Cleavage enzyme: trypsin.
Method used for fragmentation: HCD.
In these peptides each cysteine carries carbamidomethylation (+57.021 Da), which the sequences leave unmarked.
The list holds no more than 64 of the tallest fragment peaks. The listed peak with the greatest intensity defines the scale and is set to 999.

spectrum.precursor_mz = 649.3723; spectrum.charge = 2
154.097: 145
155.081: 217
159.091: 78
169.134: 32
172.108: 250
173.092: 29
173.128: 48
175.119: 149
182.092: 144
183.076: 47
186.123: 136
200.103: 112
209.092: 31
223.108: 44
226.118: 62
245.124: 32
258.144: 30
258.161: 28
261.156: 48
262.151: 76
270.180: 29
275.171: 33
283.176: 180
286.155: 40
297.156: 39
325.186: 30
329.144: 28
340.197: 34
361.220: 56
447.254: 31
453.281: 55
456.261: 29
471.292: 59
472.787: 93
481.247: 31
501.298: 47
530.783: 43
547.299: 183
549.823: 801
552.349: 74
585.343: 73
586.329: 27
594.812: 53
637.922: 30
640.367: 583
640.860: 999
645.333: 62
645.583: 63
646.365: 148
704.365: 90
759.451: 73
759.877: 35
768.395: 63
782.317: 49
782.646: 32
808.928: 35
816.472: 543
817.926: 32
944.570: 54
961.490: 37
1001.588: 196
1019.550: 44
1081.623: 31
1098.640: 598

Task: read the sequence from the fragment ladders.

The precursor at m/z 649.3723, charge 2+, has a neutral mass of 1296.730 Da.

Stepping through the y ions from the C-terminus, beginning from water plus a proton (19.018):
y1 175.119: +156.101 = R
y2 262.151: +87.032 = S
y3 361.220: +99.069 = V
y4 547.299: +186.079 = W
y5 646.365: +99.066 = V
y6 759.451: +113.086 = L/I
y7 816.472: +57.021 = G
y8 944.570: +128.098 = K
y9 1001.588: +57.018 = G
y10 1098.640: +97.052 = P
Spacing between the final y ion and MH+: 199.10 = a gap (could be A + Q, in either order)

In the b series, reading runs from the N-terminus and begins at a proton (1.007):
b2 200.103: +199.096 = a gap (could be A + Q, in either order)
b3 297.156: +97.053 = P

From these steps alone: [gap 199.096]PGKGLVWVSR. L is written for L/I.

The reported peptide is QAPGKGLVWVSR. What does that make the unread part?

Gap 199.096 -> QA (199.096)
Calculated mass 1296.730 Da; observed 1296.730 Da.

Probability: 99%
Peak assignments:
175.119 y1+ +R
262.151 y2+ +S
361.220 y3+ +V
547.299 y4+ +W
646.365 y5+ +V
759.451 y6+ +L
816.472 y7+ +G
944.570 y8+ +K
472.787 y8++
1001.588 y9+ +G
501.298 y9++
1098.640 y10+ +P
549.823 y10++
585.343 y11++ +A
200.103 b2+ +QA
297.156 b3+ +P
245.124 y2-NH3+
1081.623 y10-NH3+
182.092 b2-H2O+
183.076 b2-NH3+
172.108 a2+
640.367 parent-H2O++
640.860 parent-NH3++
155.081 internal PG
186.123 internal GK
226.118 internal APG
258.161 internal VW-CO
270.180 internal GLV
283.176 internal PGK
286.155 internal VW
340.197 internal PGKG
453.281 internal PGKGL
456.261 internal GLVW
552.349 internal PGKGLV
159.091 imm(W)